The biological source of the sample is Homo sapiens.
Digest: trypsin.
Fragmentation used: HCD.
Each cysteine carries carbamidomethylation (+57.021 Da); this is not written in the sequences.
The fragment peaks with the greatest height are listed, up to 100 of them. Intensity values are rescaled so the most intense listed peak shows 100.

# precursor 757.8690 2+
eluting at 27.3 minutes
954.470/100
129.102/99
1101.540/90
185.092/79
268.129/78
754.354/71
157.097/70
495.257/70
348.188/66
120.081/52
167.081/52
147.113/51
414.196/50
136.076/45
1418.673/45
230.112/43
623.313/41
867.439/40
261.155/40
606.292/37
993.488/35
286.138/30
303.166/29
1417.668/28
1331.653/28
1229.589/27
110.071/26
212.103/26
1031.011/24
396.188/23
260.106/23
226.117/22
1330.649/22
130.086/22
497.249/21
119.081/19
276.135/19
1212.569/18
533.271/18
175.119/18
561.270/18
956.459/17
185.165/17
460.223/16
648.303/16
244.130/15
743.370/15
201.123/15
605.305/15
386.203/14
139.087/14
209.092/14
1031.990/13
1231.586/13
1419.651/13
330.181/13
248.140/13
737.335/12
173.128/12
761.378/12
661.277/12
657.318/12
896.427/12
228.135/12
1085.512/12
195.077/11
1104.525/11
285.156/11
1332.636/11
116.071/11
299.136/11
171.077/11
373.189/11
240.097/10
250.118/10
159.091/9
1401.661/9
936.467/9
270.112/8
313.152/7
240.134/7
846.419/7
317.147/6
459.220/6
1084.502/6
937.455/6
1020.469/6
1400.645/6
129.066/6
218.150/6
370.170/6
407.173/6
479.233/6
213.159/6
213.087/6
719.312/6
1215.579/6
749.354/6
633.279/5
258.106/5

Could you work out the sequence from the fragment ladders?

Taking the precursor at m/z 757.8690 with its charge of 2+, we get a neutral mass of 1513.723 Da.

Starting from water plus a proton (19.018), the y series reads from the C-terminus:
y1 147.113: +128.095 = K
y2 261.155: +114.042 = N
y3 348.188: +87.033 = S
y4 495.257: +147.069 = F
y5 623.313: +128.056 = Q
y6 754.354: +131.041 = M
y7 867.439: +113.085 = L/I
y8 954.470: +87.031 = S
y9 1101.540: +147.070 = F
y10 1229.589: +128.049 = Q
y11 1330.649: +101.060 = T
y12 1417.668: +87.019 = S
Step from the final y ion to the whole peptide (MH+): 97.06 = P

b ions: N-terminus first, starting mass one proton (1.007):
b2 185.092: +184.085 = a gap (could be P + S, in either order)
b3 286.138: +101.046 = T
b4 414.196: +128.058 = Q
b5 561.270: +147.074 = F
b6 648.303: +87.033 = S
b7 761.378: +113.075 = L/I
b9 1020.469: +259.091 = a gap (could be C(+57.02) + V, or M + Q, in either order)

The spectrum is assigned to PSTQFSLMQFSNK, calculated mass 1513.724 Da. The masses do not tell L from I, so that choice is not read from the ladders.

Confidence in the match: secure
Peak identities:
* 120.081 = F immonium
* 129.102 = y1-18
* 130.086 = y1-17
* 147.113 = y1
* 157.097 = a2
* 167.081 = b2-18
* 173.128 = int(SL-28)
* 185.092 = b2
* 201.123 = int(SL)
* 212.103 = int(TQ-18)
* 230.112 = int(TQ)
* 244.130 = y2-17
* 248.140 = int(QF-28)
* 260.106 = int(MQ)
* 261.155 = y2
* 268.129 = b3-18
* 276.135 = int(QF)
* 286.138 = b3
* 299.136 = int(STQ-18)
* 317.147 = int(STQ)
* 330.181 = y3-18
* 348.188 = y3
* 373.189 = int(LMQ)
* 386.203 = a4
* 396.188 = b4-18
* 407.173 = int(MQF)
* 414.196 = b4
* 460.223 = int(SLMQ)
* 479.233 = int(FSLM)
* 495.257 = y4
* 533.271 = a5
* 561.270 = b5
* 605.305 = y5-18
* 606.292 = y5-17
* 623.313 = y5
* 648.303 = b6
* 657.318 = y11-17(2+)
* 737.335 = y6-17
* 743.370 = b7-18
* 749.354 = p-17(2+)
* 754.354 = y6
* 761.378 = b7
* 867.439 = y7
* 936.467 = y8-18
* 937.455 = y8-17
* 954.470 = y8
* 1020.469 = b9
* 1084.502 = y9-17
* 1101.540 = y9
* 1212.569 = y10-17
* 1229.589 = y10
* 1330.649 = y11
* 1331.653 = y11 iso1
* 1400.645 = y12-17
* 1417.668 = y12
* 1418.673 = y12 iso1